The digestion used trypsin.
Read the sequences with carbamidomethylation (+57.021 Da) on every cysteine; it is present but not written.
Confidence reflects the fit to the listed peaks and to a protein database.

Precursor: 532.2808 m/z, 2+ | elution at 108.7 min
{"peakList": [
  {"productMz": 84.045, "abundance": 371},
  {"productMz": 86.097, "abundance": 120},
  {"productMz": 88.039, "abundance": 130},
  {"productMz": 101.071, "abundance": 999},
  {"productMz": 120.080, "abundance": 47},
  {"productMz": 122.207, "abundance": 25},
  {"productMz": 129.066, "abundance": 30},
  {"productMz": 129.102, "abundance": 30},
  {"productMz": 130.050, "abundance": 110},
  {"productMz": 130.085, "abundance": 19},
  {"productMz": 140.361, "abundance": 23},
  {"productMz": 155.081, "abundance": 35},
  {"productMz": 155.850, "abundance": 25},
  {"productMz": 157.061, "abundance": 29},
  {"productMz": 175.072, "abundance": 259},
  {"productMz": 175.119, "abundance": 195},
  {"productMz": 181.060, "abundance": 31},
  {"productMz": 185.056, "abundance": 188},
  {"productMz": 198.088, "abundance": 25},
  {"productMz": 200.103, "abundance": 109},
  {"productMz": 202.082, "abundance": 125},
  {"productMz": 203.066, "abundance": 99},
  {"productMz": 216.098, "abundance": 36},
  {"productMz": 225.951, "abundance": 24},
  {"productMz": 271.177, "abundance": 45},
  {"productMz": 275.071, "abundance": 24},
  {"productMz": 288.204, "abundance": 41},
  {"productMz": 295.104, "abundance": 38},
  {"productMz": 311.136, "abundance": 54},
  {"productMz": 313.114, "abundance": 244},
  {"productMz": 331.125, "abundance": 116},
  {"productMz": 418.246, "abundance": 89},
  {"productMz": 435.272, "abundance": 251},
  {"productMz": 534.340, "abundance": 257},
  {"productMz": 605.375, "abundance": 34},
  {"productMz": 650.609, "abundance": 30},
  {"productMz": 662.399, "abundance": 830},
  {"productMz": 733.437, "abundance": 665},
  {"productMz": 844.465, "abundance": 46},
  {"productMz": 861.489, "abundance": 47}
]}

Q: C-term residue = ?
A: Residue: arginine (R).

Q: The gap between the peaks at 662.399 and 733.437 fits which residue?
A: Delta = 71.038; match: alanine (A) (residue mass 71.037).

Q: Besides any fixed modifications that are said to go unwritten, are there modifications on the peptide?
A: No modification to report.

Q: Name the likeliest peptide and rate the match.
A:
1) NSEAFLNLR (0.99)

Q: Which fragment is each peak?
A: 175.119 y1 | 288.204 y2 | 662.399 y5 | 733.437 y6 | 202.082 b2 | 331.125 b3 | 271.177 y2-NH3 | 844.465 y7-H2O | 185.056 b2-NH3 | 313.114 b3-H2O | 84.045 imm(E-H2O) | 86.097 imm(L/I) | 120.080 imm(F)